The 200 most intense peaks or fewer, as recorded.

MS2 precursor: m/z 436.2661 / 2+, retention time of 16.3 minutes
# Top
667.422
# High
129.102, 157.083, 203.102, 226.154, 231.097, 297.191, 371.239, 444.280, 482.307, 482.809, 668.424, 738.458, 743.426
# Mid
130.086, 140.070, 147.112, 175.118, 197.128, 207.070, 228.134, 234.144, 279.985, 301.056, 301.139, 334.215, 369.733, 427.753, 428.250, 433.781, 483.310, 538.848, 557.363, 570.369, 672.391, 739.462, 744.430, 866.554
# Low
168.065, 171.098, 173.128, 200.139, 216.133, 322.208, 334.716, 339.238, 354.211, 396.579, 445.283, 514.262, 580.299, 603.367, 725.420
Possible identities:
  KADIPISK	99%
PTMs: none
Formula: C39H70N10O12
Precursor error: +0.2 ppm
Cleavages seen: 6 of 7
Protein match: Kinase, CDC7 (SS50377_16552, V6LGT2)
Location: 1100-1107
Protein's organism: Spironucleus salmonicida
Neutral mass: 870.518 Da
Order taken from the database: P5-I6
Peaks accounted for: y1+ 147.11, y2+ 234.14, y4+ 444.28, y5+ 557.36, y6+ 672.39, y7+ 743.43, b2+ 200.14, b4+ 428.25, b7+ 725.42, y1-H2O+ 129.10, y1-NH3+ 130.09, y2-H2O+ 216.13, precursor-NH3++ 427.75, y4+ isotope 445.28, y7+ isotope 744.43

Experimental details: The sample originates from Spironucleus salmonicida. Conditions of this sample: extract: native anti-HA co-immunoprecipitation eluate. The digest was prepared with trypsin. The experiment used Orbitrap Fusion Lumos as its mass spectrometer.